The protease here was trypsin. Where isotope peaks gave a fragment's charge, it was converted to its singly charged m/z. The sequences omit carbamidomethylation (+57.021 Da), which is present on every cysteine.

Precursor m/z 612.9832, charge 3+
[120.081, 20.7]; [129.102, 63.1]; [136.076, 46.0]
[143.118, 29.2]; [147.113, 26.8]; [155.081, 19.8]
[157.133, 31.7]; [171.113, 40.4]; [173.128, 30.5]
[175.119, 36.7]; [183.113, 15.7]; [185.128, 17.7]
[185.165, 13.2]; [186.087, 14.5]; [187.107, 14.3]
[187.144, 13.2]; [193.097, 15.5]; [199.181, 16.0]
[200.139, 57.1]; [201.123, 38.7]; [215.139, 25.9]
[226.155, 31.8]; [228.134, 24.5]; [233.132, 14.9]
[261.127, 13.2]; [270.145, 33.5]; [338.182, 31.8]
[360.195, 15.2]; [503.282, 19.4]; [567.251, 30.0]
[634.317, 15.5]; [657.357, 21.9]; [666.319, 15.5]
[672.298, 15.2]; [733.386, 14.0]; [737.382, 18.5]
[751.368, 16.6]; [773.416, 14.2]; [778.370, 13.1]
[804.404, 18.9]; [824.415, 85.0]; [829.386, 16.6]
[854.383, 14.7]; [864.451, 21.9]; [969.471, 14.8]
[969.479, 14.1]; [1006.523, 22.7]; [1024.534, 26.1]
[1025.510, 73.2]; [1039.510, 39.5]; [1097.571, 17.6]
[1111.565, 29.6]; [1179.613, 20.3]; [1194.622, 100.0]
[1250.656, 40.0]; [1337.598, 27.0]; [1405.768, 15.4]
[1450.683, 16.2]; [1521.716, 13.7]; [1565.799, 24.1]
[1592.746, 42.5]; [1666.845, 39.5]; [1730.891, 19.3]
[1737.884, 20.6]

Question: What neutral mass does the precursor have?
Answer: 1835.928 Da, i.e. (m/z − 1.00728) × 3.

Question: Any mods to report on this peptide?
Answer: Nope.

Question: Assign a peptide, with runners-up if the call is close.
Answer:
1. VATSEVPKPVYVGGDYR (prob. 90%)

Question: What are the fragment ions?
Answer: 136.076 = immonium Y, 143.118 = a2, 171.113 = b2, 175.119 = y1, 338.182 = y2, 360.195 = int(PVY), 567.251 = y5, 666.319 = y6, 829.386 = y7, 1025.510 = y9, 1250.656 = y11, 1565.799 = y14, 1666.845 = y15, 1737.884 = y16

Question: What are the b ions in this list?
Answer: b2.

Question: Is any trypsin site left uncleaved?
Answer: There are none.

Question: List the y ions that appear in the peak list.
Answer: y1, y2, y5, y6, y7, y9, y11, y14, y15 and y16.